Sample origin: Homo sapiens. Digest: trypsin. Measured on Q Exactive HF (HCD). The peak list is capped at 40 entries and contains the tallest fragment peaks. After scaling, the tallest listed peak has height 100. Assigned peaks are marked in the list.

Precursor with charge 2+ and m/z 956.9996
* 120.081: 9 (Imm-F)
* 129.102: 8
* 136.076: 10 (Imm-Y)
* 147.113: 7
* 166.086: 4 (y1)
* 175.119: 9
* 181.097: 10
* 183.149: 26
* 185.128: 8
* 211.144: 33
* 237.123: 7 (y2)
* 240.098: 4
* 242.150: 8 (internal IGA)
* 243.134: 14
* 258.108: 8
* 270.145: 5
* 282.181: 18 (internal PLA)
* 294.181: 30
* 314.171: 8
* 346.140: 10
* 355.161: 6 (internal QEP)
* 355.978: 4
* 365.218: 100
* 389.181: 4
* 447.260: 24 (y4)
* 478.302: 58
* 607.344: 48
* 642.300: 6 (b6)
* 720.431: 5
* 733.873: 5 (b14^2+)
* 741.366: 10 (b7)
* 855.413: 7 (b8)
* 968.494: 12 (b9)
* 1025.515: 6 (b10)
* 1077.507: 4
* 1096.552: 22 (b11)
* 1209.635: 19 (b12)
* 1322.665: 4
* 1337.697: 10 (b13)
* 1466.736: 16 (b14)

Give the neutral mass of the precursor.
Applying (m/z − 1.00728) × 2 yields 1911.985 Da.

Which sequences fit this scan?
YGNLGHVNIGAIQEPLAF
Reliability: high

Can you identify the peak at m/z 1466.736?
The ion at m/z 1466.736 is b14, corresponding to the first 14 residues (YGNLGHVNIGAIQE), charge 1+.